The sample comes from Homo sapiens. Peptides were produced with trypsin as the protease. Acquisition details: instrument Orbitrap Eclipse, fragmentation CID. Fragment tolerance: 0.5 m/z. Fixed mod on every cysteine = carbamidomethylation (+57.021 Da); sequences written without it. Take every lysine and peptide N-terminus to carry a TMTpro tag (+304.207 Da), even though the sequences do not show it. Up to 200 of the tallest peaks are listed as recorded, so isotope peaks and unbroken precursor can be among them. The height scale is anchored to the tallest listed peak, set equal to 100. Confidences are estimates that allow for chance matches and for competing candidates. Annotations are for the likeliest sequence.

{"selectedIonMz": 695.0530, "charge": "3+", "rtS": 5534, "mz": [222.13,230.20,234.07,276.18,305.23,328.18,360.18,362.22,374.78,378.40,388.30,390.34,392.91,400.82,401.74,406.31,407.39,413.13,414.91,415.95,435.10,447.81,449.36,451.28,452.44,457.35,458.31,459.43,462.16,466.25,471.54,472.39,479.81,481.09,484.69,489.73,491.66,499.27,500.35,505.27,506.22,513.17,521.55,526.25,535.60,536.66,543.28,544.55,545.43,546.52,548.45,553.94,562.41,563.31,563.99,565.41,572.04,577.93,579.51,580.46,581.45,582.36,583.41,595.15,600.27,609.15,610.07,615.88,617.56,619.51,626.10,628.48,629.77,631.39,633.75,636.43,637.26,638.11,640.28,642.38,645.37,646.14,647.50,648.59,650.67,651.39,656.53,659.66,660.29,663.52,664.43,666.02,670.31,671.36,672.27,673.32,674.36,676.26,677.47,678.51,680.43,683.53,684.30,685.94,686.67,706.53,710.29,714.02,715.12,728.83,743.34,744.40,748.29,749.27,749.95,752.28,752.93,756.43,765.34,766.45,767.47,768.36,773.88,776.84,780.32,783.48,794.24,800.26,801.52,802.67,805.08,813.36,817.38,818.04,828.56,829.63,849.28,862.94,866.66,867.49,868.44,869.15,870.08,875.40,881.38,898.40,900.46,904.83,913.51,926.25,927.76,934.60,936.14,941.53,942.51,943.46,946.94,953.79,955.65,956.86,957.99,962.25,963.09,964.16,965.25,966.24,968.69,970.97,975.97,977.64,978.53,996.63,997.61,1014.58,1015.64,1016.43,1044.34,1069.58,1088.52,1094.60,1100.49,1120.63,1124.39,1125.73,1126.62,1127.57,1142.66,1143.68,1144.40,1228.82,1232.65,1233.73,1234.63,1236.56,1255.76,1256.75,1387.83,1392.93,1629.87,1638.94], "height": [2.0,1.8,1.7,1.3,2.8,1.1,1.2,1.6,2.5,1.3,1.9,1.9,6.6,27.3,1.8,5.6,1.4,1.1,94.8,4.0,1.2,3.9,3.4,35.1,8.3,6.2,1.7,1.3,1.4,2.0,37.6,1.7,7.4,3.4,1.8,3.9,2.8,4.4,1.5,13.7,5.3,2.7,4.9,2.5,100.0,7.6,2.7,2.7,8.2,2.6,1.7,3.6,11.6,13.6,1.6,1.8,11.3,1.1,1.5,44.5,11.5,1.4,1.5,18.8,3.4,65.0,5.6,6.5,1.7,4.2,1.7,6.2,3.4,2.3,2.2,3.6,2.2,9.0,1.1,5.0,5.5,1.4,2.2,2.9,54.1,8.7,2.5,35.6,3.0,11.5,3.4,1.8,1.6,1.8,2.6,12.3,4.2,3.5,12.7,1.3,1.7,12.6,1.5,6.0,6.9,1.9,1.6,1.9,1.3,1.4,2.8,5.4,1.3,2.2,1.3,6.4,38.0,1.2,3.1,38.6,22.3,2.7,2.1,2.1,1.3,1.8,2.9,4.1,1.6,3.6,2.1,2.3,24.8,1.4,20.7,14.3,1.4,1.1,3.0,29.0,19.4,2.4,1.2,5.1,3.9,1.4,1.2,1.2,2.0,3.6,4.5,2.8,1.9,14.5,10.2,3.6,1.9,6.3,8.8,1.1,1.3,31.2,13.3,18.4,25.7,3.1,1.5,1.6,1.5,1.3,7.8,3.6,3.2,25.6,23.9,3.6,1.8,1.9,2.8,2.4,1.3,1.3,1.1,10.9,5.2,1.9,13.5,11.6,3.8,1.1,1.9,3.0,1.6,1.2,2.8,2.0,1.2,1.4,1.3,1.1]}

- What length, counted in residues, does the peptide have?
  Length: 12 residues.

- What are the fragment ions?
  451.28 = y1+ +K | 580.46 = y2+ +E | 766.45 = y4+ +AD | 867.49 = y5+ +T | 1014.58 = y6+ +F | 1142.66 = y7+ +Q | 572.04 = y7++ | 1255.76 = y8+ +I | 628.48 = y8++ | 406.31 = b1+ +T | 505.27 = b2+ +V | 828.56 = b4+ +WH | 414.91 = b4++ | 941.53 = b5+ +I | 471.54 = b5++ | 535.60 = b6++ +Q | 609.15 = b7++ +F | 659.66 = b8++ +T | 817.38 = b11++ +ADE | 562.41 = y2-H2O+ | 677.47 = y3-H2O+ | 673.32 = b3-H2O+ | 650.67 = b8-H2O++ | 663.52 = a3+ | 407.39 = b1+ isotope | 452.44 = y1+ isotope | 506.22 = b2+ isotope | 581.45 = y2+ isotope | 674.36 = b3-H2O+ isotope | 678.51 = y3-H2O+ isotope | 767.47 = y4+ isotope | 829.63 = b4+ isotope | 868.44 = y5+ isotope | 942.51 = b5+ isotope | 1143.68 = y7+ isotope | 1256.75 = y8+ isotope

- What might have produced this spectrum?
  - TVWHIQFTADEK	very high